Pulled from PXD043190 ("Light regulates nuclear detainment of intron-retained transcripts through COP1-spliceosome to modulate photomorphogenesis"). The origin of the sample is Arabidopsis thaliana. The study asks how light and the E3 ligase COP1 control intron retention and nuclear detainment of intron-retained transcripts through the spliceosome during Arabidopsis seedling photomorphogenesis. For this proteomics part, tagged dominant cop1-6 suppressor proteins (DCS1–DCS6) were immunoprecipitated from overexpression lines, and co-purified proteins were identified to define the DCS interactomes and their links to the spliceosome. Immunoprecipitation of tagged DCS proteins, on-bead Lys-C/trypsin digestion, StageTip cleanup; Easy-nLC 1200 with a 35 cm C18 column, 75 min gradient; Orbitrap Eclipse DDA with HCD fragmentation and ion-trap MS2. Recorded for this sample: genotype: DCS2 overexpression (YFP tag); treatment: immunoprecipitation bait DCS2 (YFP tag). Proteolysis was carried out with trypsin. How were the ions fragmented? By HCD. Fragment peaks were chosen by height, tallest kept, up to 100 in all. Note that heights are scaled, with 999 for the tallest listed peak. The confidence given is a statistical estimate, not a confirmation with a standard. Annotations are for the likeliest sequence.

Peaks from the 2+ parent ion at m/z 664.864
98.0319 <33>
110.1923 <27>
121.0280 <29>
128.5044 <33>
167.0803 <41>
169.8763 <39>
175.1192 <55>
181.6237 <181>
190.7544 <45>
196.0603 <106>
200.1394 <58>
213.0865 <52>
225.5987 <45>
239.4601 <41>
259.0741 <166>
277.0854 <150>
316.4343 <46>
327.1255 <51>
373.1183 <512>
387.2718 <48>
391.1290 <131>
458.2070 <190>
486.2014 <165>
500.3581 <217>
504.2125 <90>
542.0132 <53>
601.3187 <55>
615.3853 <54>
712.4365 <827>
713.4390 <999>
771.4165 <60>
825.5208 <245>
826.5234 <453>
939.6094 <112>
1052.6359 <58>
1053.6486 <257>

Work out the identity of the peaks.
- y1, 175.1192
- y3, 387.2718
- y4, 500.3581
- y5, 615.3853
- y6, 712.4365
- y7, 825.5208
- b2, 277.0854
- b3, 391.1290
- b4, 504.2125
- b2-CH4SO, 213.0865
- b2-H2O, 259.0741
- b3-H2O, 373.1183
- b4-H2O, 486.2014

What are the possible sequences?
1. EM[+15.9949]NLLPDIVIR: 99%